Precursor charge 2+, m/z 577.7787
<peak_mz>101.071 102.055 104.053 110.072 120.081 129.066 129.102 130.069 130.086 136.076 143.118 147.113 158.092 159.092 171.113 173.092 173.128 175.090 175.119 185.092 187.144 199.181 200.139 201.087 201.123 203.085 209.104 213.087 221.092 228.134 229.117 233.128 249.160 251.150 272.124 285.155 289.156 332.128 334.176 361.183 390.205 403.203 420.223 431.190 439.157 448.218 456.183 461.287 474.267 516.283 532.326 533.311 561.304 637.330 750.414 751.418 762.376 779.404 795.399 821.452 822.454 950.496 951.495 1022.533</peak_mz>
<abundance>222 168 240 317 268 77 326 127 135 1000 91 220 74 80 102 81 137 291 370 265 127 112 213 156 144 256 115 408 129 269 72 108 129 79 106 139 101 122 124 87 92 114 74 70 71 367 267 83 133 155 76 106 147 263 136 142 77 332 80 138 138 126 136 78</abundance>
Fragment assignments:
ion	m/z
y1	147.113
y3	448.218
y4	561.304
y6	795.399
b2	129.066
y1-H2O	129.102
y1-NH3	130.086
y3-NH3	431.190
a2	101.071
E immonium	102.055
Y immonium	136.076
W immonium	159.092
Best candidate: GATEAYLWDK picked at isotope +1
Assignment confidence: 35%
Other possibilities: YPDPLIHAND 30%
Observed mass: 1153.543 Da (M+1 peak)

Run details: The biological source of the sample is Drosophila melanogaster. Digested with trypsin. Spectra from Q Exactive, fragmentation method HCD.